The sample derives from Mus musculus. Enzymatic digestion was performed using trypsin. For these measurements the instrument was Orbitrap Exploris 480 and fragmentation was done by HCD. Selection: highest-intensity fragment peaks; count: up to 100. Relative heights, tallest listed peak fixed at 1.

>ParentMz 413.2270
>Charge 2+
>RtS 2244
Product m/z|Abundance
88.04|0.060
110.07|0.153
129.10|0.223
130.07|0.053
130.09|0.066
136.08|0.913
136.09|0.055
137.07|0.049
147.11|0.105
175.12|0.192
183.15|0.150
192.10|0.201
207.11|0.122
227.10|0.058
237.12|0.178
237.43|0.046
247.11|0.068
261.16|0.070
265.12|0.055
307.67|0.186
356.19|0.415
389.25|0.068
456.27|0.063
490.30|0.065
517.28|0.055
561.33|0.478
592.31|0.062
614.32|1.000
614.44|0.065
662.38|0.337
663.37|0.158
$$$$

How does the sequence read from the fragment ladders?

Taking the precursor at m/z 413.2270 with its charge of 2+, we get a neutral mass of 824.439 Da.

y ladder, read from the C-terminal end, beginning with water plus a proton (19.018):
y1 175.12: +156.10 = R
y3 389.25: +214.13 = perhaps L/I + T (order unknown)
y4 490.30: +101.05 = T
y5 561.33: +71.03 = A
y6 662.38: +101.05 = T
From the end of the y ladder to the whole peptide (MH+): 163.07 = Y

Putting the steps together: YTAT<gap 214.13>R. This is not a full sequence.

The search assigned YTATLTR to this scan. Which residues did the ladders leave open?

214.13 Da is LT, whose residues add up to 214.132.
The peptide's calculated mass is 824.439 Da.

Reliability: 99%
Fragment ions:
136.08 Y immonium
175.12 y1
237.12 a2
247.11 b2-H2O
265.12 b2
389.25 y3
490.30 y4
561.33 y5
662.38 y6